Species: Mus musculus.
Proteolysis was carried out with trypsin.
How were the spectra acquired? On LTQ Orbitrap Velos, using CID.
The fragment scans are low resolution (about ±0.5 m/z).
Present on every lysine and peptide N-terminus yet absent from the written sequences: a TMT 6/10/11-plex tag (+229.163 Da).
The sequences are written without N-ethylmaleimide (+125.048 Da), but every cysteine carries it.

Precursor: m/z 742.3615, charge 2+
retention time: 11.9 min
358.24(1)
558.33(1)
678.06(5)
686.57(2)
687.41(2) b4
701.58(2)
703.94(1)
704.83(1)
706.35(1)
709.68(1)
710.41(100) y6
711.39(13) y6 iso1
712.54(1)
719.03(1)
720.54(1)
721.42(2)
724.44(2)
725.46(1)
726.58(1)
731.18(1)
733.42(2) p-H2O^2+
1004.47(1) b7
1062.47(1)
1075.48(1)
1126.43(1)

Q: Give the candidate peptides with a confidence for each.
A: QAEESMVASM[Oxidation]R
Probability correct: 0.95

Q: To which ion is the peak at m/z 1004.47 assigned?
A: The ion b7 accounts for m/z 1004.47: the first 7 residues (QAEESMV), charge 1+.